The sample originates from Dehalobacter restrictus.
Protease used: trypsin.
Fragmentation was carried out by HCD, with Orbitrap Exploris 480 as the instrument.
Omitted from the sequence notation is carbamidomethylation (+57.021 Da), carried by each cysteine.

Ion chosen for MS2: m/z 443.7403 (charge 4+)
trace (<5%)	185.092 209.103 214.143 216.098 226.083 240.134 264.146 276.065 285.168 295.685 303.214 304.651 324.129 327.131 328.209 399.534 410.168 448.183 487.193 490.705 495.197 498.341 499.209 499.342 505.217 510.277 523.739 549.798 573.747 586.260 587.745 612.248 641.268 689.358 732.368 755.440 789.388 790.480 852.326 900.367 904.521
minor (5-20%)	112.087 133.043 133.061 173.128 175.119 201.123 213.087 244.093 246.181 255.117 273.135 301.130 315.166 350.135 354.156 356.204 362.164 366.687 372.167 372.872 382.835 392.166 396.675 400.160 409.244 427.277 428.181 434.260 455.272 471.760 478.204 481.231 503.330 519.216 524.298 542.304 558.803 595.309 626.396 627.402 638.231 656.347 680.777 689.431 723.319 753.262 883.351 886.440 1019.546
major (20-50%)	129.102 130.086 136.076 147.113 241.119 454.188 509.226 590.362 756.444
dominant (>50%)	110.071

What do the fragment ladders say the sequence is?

A precursor at m/z 443.7403 with charge 4+ means a neutral mass of 1770.932 Da.

y series, read from the C-terminus, beginning at water plus a proton (19.018):
y1 175.119: +156.101 = R
y2 303.214: +128.095 = K
y4 503.330: +200.116 = possibly L/I + S, or T + V (order not shown)
y5 590.362: +87.032 = S
y6 689.431: +99.069 = V
y7 790.480: +101.049 = T
y8 904.521: +114.041 = N
y9 1019.546: +115.025 = D
Remainder from the last y ion to MH+: 752.39 = a stretch of undetermined residues

Take a proton (1.007) as the start and read the b series from the N-terminus:
b2 285.168: +284.161 = possibly Q + R (order not shown)
b3 356.204: +71.036 = A
b4 455.272: +99.068 = V
b5 542.304: +87.032 = S
b6 656.347: +114.043 = N

Given the precursor mass, the b ion at 656.347 and the y ion at 1019.546 break bonds that are 97.05 apart: P

Sequence with mass gaps: (284.161 Da)AVSNPDNTVS(200.116 Da)KR.

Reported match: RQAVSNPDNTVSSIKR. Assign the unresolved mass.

- RQ: calculated 284.160, observed 284.161
- SI: calculated 200.116, observed 200.116
Calculated mass 1770.934 Da; observed 1770.932 Da.

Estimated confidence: confident, 99%
Interpreted peaks:
- 112.087: imm(R-NH3)
- 175.119: y1
- 285.168: b2
- 295.685: y5++
- 303.214: y2
- 328.209: a3
- 356.204: b3
- 372.872: y10+++
- 427.277: a4
- 455.272: b4
- 503.330: y4
- 510.277: y9++
- 524.298: b5-H2O
- 542.304: b5
- 549.798: y10-H2O++
- 558.803: y10++
- 590.362: y5
- 656.347: b6
- 689.431: y6
- 790.480: y7
- 904.521: y8
- 1019.546: y9
Looks chimeric with: KEGAPLIR, 2+, precursor 442.27. Ions: b3 315.166, y4 498.341, y6 626.396, y7 755.440